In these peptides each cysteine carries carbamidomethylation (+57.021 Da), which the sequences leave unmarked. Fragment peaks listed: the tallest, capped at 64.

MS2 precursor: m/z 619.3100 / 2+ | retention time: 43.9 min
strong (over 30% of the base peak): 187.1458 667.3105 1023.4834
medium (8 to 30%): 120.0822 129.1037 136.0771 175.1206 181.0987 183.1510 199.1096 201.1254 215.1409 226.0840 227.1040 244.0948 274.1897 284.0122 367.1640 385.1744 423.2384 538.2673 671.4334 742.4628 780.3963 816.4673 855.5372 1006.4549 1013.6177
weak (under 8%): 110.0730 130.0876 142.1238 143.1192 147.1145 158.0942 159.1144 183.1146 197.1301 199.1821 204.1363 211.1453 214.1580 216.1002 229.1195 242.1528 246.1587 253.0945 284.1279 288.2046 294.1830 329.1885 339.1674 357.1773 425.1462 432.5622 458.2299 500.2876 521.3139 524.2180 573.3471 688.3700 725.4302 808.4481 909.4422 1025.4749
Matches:
#1 TINEIEDTFR: 99%
PTMs: none; Formula: C53H84N14O20; Monoisotopic mass: 1236.5986 Da; Protein: V-type proton ATPase subunit F (ATP6V1F, Q16864); Taxon: Homo sapiens; Measured neutral mass: 1236.605 Da; Order not shown by the fragments: T1-I2, T8-F9
Fragment annotation: 175.1206 = y(1) | 423.2384 = y(3) | 538.2673 = y(4) | 667.3105 = y(5) | 780.3963 = y(6) | 909.4422 = y(7) | 1023.4834 = y(8) | 215.1409 = b(2) | 329.1885 = b(3) | 458.2299 = b(4) | 158.0942 = y(1)-NH3 | 1006.4549 = y(8)-NH3 | 197.1301 = b(2)-H2O | 187.1458 = a(2) | 216.1002 = NE-CO internal | 226.0840 = NE-H2O internal | 244.0948 = NE internal | 339.1674 = INE-H2O internal | 357.1773 = INE internal | 120.0822 = immonium F

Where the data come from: Organism(s): Homo sapiens. Ion dissociation was performed by HCD.